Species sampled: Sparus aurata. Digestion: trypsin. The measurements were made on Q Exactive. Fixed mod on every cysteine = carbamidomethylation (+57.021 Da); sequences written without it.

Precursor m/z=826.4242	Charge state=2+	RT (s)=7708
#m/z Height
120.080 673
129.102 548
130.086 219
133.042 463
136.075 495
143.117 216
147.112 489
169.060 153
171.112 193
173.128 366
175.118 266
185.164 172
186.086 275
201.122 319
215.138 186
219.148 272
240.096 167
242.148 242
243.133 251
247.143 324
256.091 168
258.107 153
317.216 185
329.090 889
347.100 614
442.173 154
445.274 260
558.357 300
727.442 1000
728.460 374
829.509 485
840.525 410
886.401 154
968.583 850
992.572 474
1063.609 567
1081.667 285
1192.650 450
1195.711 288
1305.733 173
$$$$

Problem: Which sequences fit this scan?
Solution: EGCLEAYTGIIQGLK, probability 99%

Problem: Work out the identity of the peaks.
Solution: 129.10 y1-H2O | 130.09 y1-NH3 | 133.04 imm C(cam) | 136.08 imm Y | 143.12 internal GI-CO | 147.11 y1 | 169.06 b2-H2O | 171.11 internal GI | 186.09 internal QG | 215.14 internal LE-CO | 242.15 internal IQ | 243.13 internal LE | 317.22 y3 | 329.09 b3-H2O | 347.10 b3 | 442.17 b4-H2O | 445.27 y4 | 558.36 y5 | 728.46 y7 | 829.51 y8 | 992.57 y9 | 1063.61 y10 | 1192.65 y11 | 1305.73 y12
Probable co-eluting peptide: SIEQNIQLPAALLSR/2 at m/z 826.97, with 175.12 y1 | 201.12 b2 | 727.44 y7 | 840.53 y8 | 968.58 y9 | 1081.67 y10 | 1195.71 y11